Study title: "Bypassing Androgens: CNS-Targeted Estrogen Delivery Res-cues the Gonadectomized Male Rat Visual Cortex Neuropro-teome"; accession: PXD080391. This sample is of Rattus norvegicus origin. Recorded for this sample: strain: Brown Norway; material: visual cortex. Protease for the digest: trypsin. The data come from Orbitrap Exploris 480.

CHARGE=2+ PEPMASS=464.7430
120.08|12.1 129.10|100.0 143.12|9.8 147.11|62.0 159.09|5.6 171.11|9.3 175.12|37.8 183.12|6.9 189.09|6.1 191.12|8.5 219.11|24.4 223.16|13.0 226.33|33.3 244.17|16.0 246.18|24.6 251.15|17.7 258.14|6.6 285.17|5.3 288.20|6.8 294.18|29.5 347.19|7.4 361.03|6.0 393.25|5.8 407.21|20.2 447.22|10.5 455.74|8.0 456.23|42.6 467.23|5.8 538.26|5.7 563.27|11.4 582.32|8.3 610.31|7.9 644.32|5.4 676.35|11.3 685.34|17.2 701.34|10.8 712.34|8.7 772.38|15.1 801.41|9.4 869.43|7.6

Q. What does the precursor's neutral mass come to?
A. It is 927.471 Da, since (m/z − 1.00728) × 2 gives that value.

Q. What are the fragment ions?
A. 175.12 = y1 +R, 644.32 = y6, 701.34 = y7 +G, 772.38 = y8 +A, 285.17 = b3 +RAG, 610.31 = b6 +PPM, 582.32 = a6, 455.74 = prec-H2O²⁺, 456.23 = prec-NH3²⁺

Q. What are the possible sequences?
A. RAGPPMGSR (99%)

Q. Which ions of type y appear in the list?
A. y1, y6, y7 and y8.

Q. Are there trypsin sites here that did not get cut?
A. 1 left uncut: after R1.

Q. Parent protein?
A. Eukaryotic translation initiation factor 4H (Eif4h, Q5XI72), residues 175 to 183.